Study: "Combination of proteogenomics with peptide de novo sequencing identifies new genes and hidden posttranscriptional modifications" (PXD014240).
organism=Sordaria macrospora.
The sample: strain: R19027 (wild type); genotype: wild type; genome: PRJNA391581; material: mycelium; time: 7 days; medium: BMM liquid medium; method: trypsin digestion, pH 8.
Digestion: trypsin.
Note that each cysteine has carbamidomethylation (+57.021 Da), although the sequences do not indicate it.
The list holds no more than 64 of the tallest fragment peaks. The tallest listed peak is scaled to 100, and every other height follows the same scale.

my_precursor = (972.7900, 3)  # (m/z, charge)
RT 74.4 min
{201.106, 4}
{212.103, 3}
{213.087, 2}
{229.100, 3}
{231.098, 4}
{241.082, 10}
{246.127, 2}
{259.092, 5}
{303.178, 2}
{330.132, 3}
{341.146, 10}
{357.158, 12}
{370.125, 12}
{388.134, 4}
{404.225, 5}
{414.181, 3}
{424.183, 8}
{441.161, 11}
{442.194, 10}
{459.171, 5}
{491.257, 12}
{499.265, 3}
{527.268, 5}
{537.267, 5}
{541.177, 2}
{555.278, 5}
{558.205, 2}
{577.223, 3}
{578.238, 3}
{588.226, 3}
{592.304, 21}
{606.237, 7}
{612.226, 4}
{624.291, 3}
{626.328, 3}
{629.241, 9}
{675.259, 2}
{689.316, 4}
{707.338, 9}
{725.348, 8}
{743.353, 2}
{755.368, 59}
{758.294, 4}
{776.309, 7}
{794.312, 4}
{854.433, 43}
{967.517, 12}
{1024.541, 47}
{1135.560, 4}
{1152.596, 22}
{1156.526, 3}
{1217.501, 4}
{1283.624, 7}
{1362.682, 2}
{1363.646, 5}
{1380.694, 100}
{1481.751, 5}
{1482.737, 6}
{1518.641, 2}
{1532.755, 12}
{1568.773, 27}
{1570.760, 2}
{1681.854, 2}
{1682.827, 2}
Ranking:
- EEEAFSTPNETISTPMQGLVYTSTQR (confidence 0.99)
Modifications: none; Formula: C124H194N32O47S; Calculated mass: 2915.3495 Da; Intensity explained: 81%; Cleavages seen: 18 of 25; Protein match: BTB domain-containing protein (SMACR_07310, A0A8S8ZHR1); Location: 531-556; Taxon: Sordaria macrospora; Neutral mass: 2915.348 Da
Peaks accounted for:
| m/z | ion |
|---|---|
| 1380.694 | y12 |
| 755.368 | y6 |
| 1024.541 | y9 |
| 854.433 | y7 |
| 1568.773 | y14 |
| 1152.596 | y10 |
| 592.304 | y5 |
| 491.257 | y4 |
| 967.517 | y8 |
| 357.158 | internal PMQ |
| 370.125 | b3-H2O |
| 441.161 | b4-H2O |
| 241.082 | b2-H2O |
| 341.146 | internal PNE |
| 442.194 | internal TPNE |
| 776.309 | b7-H2O |
| 606.237 | b5 |
| 1481.751 | y13 |
| 527.268 | internal PMQGL |
| 555.278 | internal PNETI |
| 259.092 | b2 |
| 459.171 | b4 |
| 404.225 | y3 |
| 794.312 | b7 |
| 388.134 | b3 |
| 1217.501 | b11-H2O |
| 201.106 | internal PM-CO |
| 231.098 | a2 |
| 588.226 | b5-H2O |
| 229.100 | internal PM |
| 626.328 | internal PMQGLV |
| 212.103 | internal PN |
| 414.181 | internal PMQG |
| 303.178 | y2 |
| 675.259 | b6-H2O |
| 1681.854 | y15 |
| 1362.682 | y12-H2O |